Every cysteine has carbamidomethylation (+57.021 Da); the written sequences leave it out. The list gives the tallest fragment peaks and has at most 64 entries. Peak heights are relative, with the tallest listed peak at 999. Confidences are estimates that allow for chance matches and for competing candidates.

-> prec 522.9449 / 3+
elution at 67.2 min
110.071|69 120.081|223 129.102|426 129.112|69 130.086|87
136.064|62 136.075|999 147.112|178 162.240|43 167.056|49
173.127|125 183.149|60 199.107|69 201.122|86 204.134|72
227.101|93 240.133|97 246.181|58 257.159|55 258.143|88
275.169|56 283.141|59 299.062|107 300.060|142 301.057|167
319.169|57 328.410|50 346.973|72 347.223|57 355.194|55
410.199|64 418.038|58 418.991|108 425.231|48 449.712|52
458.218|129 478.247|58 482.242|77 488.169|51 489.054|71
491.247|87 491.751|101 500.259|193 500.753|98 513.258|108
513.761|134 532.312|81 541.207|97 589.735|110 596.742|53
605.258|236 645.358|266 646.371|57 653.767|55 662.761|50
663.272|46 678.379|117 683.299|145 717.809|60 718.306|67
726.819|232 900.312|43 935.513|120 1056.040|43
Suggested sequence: GGYPEKGSLSLMTVK (99%)
Modifications: none
Matched intensity: 37%
Bond coverage: 7 of 14
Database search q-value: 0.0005
Protein match: endopeptidase La (BATR1942_05310, A0ABM5LW87)
Location: 48-62
Protein's organism: Bacillus atrophaeus
Residues the ladder does not order: G1-Y3, P4-E5, G7-L9, S10-M12
Peaks accounted for: y1-H2O (129.10), y1-NH3 (130.09), imm Y (136.08), y1 (147.11), internal GSL-H2O (240.13), y2 (246.18), internal GSL (258.14), y3 (347.22), internal PEK (355.19), y10^2+ (532.31), y12^2+ (645.36), y6 (678.38), y9 (935.51)

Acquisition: Organism of origin: Bacillus atrophaeus ATCC 9372. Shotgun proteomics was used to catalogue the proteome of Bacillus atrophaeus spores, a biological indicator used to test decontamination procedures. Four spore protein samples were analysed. Sample details: strain: ATCC 9372; material: spores; extract: SDS-PAGE single band, trypsin digest. Proteins were digested with trypsin. Measured on Q Exactive HF.